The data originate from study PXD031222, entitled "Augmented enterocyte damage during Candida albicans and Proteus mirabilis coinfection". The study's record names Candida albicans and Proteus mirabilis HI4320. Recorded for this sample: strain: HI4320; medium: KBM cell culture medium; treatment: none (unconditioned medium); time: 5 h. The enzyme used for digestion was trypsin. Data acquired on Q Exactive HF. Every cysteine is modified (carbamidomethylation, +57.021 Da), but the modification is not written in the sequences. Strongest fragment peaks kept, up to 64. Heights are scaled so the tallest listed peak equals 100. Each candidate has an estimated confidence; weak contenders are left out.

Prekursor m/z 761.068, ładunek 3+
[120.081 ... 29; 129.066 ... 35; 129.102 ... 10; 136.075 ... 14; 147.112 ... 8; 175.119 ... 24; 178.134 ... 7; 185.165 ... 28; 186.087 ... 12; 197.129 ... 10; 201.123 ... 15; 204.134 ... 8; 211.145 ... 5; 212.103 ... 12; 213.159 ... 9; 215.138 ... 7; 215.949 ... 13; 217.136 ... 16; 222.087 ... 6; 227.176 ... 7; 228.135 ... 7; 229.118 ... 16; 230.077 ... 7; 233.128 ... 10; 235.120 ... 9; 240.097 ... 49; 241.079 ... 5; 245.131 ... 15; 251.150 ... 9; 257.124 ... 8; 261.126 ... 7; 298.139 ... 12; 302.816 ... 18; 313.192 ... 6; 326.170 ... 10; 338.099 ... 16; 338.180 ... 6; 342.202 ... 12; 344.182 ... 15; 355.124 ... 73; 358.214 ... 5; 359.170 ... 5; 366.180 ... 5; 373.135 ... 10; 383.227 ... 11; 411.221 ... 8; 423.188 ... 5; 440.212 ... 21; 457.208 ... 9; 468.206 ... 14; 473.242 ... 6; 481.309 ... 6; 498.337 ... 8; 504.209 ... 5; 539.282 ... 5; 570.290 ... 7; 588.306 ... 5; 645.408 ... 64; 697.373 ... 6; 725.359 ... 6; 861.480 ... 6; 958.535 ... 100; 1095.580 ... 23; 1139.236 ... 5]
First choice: EQDLLMLTELHPTDFPLLR
Chance of being right: 90%
Also possible: -
PTMs: none
Chemical formula: C103H165N25O31S
Bond coverage: 7 of 18
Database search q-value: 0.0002
Organism: Proteus mirabilis
Precursor neutral mass: 2280.182 Da
Order taken from the database: E1-D3, L4-L10, T13-D14, P16-L18
Fragment annotation:
[120.081 ... 29 "F immonium"; 129.066 ... 35 "unassigned"; 129.102 ... 10 "unassigned"; 136.075 ... 14 "unassigned"; 147.112 ... 8 "unassigned"; 175.119 ... 24 "y1"; 178.134 ... 7 "unassigned"; 185.165 ... 28 "unassigned"; 186.087 ... 12 "unassigned"; 197.129 ... 10 "int(LT-H2O)"; 201.123 ... 15 "int(DL-CO)"; 204.134 ... 8 "unassigned"; 211.145 ... 5 "int(PL)"; 212.103 ... 12 "unassigned"; 213.159 ... 9 "unassigned"; 215.138 ... 7 "int(LT)"; 215.949 ... 13 "unassigned"; 217.136 ... 16 "int(LM-CO)"; 222.087 ... 6 "unassigned"; 227.176 ... 7 "int(LL)"; 228.135 ... 7 "unassigned"; 229.118 ... 16 "int(DL)"; 230.077 ... 7 "unassigned"; 233.128 ... 10 "unassigned"; 235.120 ... 9 "int(HP)"; 240.097 ... 49 "b2-H2O"; 241.079 ... 5 "b2-NH3"; 245.131 ... 15 "int(LM)"; 251.150 ... 9 "int(LH)"; 257.124 ... 8 "unassigned"; 261.126 ... 7 "unassigned"; 298.139 ... 12 "unassigned"; 302.816 ... 18 "unassigned"; 313.192 ... 6 "unassigned"; 326.170 ... 10 "int(LTE-H2O)"; 338.099 ... 16 "unassigned"; 338.180 ... 6 "unassigned"; 342.202 ... 12 "int(DLL)"; 344.182 ... 15 "int(LTE)"; 355.124 ... 73 "b3-H2O"; 358.214 ... 5 "int(LLM)"; 359.170 ... 5 "unassigned"; 366.180 ... 5 "unassigned"; 373.135 ... 10 "b3"; 383.227 ... 11 "unassigned"; 411.221 ... 8 "unassigned"; 423.188 ... 5 "unassigned"; 440.212 ... 21 "unassigned"; 457.208 ... 9 "unassigned"; 468.206 ... 14 "b4-H2O"; 473.242 ... 6 "int(DLLM)"; 481.309 ... 6 "y4-NH3"; 498.337 ... 8 "y4"; 504.209 ... 5 "unassigned"; 539.282 ... 5 "unassigned"; 570.290 ... 7 "unassigned"; 588.306 ... 5 "unassigned"; 645.408 ... 64 "y5"; 697.373 ... 6 "unassigned"; 725.359 ... 6 "unassigned"; 861.480 ... 6 "y7"; 958.535 ... 100 "y8"; 1095.580 ... 23 "y9"; 1139.236 ... 5 "unassigned"]